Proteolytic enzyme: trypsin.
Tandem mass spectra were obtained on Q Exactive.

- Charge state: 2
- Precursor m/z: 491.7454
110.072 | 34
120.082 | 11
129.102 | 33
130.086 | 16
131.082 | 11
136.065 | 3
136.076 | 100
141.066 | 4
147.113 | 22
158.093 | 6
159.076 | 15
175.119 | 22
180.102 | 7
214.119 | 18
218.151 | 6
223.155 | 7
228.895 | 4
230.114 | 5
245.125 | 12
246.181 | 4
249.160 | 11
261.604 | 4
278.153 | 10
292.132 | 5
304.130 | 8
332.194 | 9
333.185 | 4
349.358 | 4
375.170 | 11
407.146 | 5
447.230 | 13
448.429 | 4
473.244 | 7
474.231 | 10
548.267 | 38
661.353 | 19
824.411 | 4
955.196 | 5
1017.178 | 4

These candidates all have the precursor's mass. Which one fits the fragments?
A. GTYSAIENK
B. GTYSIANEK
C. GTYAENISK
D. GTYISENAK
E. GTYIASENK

Which one? D, GTYISENAK. Matching b and y ions: 4 for A, 4 for B, 4 for C, 7 for D and 5 for E.

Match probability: 99%
Peak identities:
147.113	y1
218.151	y2
332.194	y3
548.267	y5
661.353	y6
824.411	y7
159.076	b2
129.102	y1-H2O
130.086	y1-NH3
141.066	b2-H2O
304.130	b3-H2O
131.082	a2
136.076	imm(Y)